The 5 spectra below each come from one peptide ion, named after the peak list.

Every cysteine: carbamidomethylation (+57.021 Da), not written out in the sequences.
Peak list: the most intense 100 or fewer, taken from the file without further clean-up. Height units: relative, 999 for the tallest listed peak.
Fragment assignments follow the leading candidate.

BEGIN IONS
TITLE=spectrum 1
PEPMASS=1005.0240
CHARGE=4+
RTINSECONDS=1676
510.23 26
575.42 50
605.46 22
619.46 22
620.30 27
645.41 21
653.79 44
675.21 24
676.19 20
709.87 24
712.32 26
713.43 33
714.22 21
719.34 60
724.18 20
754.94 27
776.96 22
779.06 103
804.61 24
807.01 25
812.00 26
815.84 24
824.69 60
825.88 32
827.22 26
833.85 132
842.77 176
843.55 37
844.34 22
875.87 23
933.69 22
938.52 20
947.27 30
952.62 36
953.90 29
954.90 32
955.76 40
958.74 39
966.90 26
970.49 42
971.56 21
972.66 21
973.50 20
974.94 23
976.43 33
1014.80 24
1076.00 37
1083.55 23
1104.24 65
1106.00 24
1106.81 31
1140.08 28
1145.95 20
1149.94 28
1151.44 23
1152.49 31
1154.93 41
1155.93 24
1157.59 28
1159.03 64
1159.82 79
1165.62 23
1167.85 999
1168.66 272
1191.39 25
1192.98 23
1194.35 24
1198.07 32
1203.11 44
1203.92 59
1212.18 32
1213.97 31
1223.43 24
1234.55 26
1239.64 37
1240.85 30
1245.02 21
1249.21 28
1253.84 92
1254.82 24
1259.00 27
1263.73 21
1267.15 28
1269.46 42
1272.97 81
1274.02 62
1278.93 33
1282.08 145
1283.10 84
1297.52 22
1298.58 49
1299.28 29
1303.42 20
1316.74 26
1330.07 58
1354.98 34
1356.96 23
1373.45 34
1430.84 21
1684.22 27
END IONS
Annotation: 645.41 -> y5, 1167.85 -> y20^2, 779.06 -> y20^3, 1253.84 -> y22^2 +TA, 842.77 -> b17^2, 1282.08 -> y23^2 or b25^2
Peptide matches:
  SPPVQPHTPVTISLGTAPSLQNNQPVEFNHAINYVNK[Label:13C(6)15N(2)]	90%
Calculated monoisotopic mass: 4016.0636 Da; Precursor mass error: +0.8 ppm; Bond coverage: 3 of 36; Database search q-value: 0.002; Species: Mus musculus; Order not shown by the fragments: S1-G15, T16-A17, P18-I32, N33-K37

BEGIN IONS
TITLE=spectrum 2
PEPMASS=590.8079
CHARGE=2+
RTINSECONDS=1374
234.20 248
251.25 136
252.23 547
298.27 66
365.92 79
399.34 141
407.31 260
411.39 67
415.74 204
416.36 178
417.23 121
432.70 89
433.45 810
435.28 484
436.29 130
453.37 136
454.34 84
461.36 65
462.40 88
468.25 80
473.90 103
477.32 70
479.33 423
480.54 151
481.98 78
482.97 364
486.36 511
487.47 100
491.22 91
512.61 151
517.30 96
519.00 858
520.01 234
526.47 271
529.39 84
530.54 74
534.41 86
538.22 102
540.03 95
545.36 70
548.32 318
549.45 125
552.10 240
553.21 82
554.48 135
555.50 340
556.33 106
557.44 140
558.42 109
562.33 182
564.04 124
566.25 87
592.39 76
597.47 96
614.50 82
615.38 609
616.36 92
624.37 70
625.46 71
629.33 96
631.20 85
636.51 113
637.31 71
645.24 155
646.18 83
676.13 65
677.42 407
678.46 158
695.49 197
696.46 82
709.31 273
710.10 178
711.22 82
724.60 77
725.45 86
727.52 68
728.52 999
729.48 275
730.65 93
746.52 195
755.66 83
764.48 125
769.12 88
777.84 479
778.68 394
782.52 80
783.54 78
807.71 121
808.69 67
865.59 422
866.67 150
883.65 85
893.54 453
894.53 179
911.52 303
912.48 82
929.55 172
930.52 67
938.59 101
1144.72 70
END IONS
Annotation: 252.23 -> y2 +PK[Label:13C(6)15N(2)], 399.34 -> y3 +F, 486.36 -> y4 +S, 615.38 -> y5 +E, 728.52 -> y6 +L, 865.59 -> y7 +H, 433.45 -> y7^2, 482.97 -> y8^2 +V, 526.47 -> y9^2 +S, 453.37 -> b4, 695.49 -> b6 +LE, 782.52 -> b7 +S, 929.55 -> b8 +F, 234.20 -> y2-18, 468.25 -> y4-18, 298.27 -> b3-18, 435.28 -> b4-18, 548.32 -> b5-18, 677.42 -> b6-18, 764.48 -> b7-18, 911.52 -> b8-18, 436.29 -> b4-18+i, 487.47 -> y4+i, 549.45 -> b5-18+i, 616.36 -> y5+i, 678.46 -> b6-18+i, 696.46 -> b6+i, 729.48 -> y6+i, 866.67 -> y7+i, 912.48 -> b8-18+i, 930.52 -> b8+i
Peptide matches:
  ESVHLESFPK[Label:13C(6)15N(2)]	99%
Calculated monoisotopic mass: 1179.6015 Da; Precursor mass error: -0.2 ppm; Bond coverage: 8 of 9; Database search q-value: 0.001; Species: Mus musculus; Order not shown by the fragments: P9-K10

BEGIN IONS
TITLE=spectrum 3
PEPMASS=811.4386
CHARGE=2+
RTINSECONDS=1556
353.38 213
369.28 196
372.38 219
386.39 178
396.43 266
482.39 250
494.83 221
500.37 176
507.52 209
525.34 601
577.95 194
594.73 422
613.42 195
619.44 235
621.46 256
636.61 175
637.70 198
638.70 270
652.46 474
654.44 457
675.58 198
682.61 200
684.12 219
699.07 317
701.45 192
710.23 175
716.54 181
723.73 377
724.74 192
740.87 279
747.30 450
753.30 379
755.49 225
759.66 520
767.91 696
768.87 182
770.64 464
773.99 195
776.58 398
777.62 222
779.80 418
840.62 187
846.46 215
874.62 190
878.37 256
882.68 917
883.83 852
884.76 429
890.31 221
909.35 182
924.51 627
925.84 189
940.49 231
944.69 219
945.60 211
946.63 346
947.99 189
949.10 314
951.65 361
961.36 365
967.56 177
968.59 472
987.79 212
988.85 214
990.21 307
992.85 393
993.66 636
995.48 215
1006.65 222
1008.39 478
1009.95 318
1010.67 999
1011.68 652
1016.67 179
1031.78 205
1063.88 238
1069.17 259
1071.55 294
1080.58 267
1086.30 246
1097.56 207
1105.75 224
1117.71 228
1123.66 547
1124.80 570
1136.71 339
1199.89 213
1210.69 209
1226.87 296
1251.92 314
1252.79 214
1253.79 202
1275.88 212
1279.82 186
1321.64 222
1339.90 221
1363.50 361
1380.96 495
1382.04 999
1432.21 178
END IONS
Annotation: 396.43 -> y3 +LQK[Label:13C(6)15N(2)], 525.34 -> y4 +E, 654.44 -> y5 +E, 882.68 -> y7 +DL, 1010.67 -> y8 +Q, 1123.66 -> y9 +L, 1251.92 -> y10 +Q, 1380.96 -> y11 +E, 968.59 -> b8, 1097.56 -> b9 +E, 1226.87 -> b10 +E, 1339.90 -> b11 +L, 1105.75 -> y9-18, 353.38 -> b3-18, 482.39 -> b4-17, 1080.58 -> b9-17, 1011.68 -> y8+i, 1252.79 -> y10+i
Peptide matches:
  LQEQLQDLEELQK[Label:13C(6)15N(2)]	99%
Calculated monoisotopic mass: 1620.8450 Da; Precursor mass error: +10.9 ppm; Bond coverage: 9 of 12; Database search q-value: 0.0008; Species: Mus musculus; Order not shown by the fragments: L1-Q2, D7-L8, Q12-K13

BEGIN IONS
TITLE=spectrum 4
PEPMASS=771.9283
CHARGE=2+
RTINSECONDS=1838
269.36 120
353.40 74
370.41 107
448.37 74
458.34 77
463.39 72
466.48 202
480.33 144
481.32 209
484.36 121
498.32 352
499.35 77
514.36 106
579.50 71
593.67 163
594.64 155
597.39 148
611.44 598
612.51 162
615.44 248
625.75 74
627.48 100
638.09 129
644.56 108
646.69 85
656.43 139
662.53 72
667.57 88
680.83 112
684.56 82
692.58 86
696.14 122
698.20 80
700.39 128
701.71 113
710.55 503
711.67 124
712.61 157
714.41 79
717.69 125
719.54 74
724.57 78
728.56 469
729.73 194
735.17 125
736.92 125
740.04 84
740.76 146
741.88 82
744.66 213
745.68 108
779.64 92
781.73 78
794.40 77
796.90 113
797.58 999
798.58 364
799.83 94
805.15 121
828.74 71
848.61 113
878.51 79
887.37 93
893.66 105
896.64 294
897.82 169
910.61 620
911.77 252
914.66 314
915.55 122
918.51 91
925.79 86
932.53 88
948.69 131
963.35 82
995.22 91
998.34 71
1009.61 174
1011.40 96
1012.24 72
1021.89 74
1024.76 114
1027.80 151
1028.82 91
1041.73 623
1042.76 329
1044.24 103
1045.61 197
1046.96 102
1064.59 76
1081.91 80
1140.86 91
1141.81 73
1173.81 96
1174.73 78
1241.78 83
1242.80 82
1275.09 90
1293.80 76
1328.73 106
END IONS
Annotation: 269.36 -> y2 +NK[Label:13C(6)15N(2)], 370.41 -> y3 +T, 498.32 -> y4 +Q, 611.44 -> y5 +L, 797.58 -> y6 +W, 910.61 -> y7 +L, 1041.73 -> y8 +M, 1241.78 -> y10 +TV, 1328.73 -> y11 +S, 932.53 -> b8, 1045.61 -> b9 +L, 1173.81 -> b10 +Q, 353.40 -> y3-17, 480.33 -> y4-18, 481.32 -> y4-17, 484.36 -> b5-18, 615.44 -> b6-18, 728.56 -> b7-18, 499.35 -> y4+i, 612.51 -> y5+i, 729.73 -> b7-18+i, 798.58 -> y6+i, 911.77 -> y7+i, 1042.76 -> y8+i, 1174.73 -> b10+i, 1242.80 -> y10+i
Peptide matches:
  LTSTVMLWLQTNK[Label:13C(6)15N(2)]	99%
Calculated monoisotopic mass: 1541.8367 Da; Precursor mass error: +3.5 ppm; Bond coverage: 9 of 12; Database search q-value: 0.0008; Species: Mus musculus; Order not shown by the fragments: L1-T2, T4-V5, N12-K13

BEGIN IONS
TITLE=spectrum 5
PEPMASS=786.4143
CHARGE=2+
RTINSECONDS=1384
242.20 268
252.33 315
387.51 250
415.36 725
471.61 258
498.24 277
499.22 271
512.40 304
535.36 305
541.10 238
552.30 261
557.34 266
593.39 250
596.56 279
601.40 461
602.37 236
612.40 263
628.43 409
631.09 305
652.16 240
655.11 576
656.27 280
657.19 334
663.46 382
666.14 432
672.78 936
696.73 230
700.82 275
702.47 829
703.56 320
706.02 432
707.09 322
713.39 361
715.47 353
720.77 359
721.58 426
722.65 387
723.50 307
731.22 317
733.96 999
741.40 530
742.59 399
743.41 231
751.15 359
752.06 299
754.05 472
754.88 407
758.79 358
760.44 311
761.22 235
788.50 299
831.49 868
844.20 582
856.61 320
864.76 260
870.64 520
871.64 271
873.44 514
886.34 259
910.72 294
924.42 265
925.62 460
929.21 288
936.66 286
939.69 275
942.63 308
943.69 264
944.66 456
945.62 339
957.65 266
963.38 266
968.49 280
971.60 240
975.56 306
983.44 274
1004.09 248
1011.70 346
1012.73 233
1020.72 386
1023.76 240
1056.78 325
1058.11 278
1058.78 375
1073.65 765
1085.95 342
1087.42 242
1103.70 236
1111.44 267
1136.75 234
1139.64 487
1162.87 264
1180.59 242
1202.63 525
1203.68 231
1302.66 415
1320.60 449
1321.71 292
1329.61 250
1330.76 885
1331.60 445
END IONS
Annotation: 252.33 -> y2 +PK[Label:13C(6)15N(2)], 415.36 -> y3 +Y, 601.40 -> y5 +SV, 702.47 -> y6 +T, 831.49 -> y7 +E, 944.66 -> y8 +L, 1073.65 -> y9 +E, 1202.63 -> y10 +E, 1330.76 -> y11 +Q, 666.14 -> y11^2, 242.20 -> b2 +LQ, 628.43 -> b5 +QEE, 741.40 -> b6 +L, 971.60 -> b8 +ET, 1139.64 -> b10-18, 1302.66 -> b11-18, 602.37 -> y5+i, 703.56 -> y6+i, 945.62 -> y8+i, 1203.68 -> y10+i, 1331.60 -> y11+i
Peptide matches:
  LQQEELETSVYPK[Label:13C(6)15N(2)]	99%
Calculated monoisotopic mass: 1570.7970 Da; Precursor mass error: +10.8 ppm; Bond coverage: 9 of 12; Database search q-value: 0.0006; Species: Mus musculus; Order not shown by the fragments: L1-Q2, S9-V10, P12-K13

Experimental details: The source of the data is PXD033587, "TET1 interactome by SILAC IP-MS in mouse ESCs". The sample is from Mus musculus. Sample details: material: embryonic stem cells; silac mix: empty vector IP (light) vs Tet1 FLAG IP (heavy). The proteins underwent trypsin digestion. Run on LTQ Orbitrap Velos, fragmented with CID. The fragment scans are low resolution (about ±0.5 m/z).